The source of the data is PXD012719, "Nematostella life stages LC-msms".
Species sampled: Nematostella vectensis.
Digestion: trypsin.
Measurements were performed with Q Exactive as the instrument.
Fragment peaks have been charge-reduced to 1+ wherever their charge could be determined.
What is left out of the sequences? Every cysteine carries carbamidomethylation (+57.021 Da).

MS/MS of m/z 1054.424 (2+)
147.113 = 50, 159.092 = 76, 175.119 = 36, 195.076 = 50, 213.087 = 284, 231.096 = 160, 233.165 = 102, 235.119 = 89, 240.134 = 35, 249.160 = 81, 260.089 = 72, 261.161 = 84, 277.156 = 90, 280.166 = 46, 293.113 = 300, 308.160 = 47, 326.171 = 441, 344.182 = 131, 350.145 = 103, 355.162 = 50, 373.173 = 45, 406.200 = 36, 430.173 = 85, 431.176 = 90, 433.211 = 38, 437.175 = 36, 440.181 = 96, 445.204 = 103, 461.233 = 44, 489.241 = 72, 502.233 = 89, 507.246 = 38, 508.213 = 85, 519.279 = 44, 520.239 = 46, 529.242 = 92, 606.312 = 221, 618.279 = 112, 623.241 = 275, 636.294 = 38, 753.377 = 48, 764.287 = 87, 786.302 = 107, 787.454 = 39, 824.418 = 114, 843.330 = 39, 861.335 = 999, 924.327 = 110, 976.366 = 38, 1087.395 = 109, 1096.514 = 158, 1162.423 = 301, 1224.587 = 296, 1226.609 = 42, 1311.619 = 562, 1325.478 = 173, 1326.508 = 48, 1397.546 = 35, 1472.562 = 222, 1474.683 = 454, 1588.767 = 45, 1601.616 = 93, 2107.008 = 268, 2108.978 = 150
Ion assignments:
mz,ion
764.29,y7
861.34,y8 +P
976.37,y9 +D
1162.42,y11 +GE
1325.48,y12 +Y
1472.56,y13 +F
1601.62,y14 +E
231.10,b2 +ET
344.18,b3 +L
507.25,b4 +Y
636.29,b5 +E
843.33,y8-H2O
1087.40,y10-H2O
213.09,b2-H2O
326.17,b3-H2O
489.24,b4-H2O
618.28,b5-H2O
350.15,int. DPH
406.20,int. LYE
440.18,int. YEF
508.21,int. PHDSA
623.24,int. PHDSAD
Possible peptides:
1) ETLYEFYGEDPHDSADYG: 98%
Chemical formula: C94H122N20O36; Matched intensity: 46%; From protein: Aldehyde dehydrogenase domain-containing protein (NEMVEDRAFT_v1g170078, A7SFM8); Location: 270-287; Peptide ends: one end was not made by the enzyme; Order not shown by the fragments: E1-T2, G8-E9, H12-G18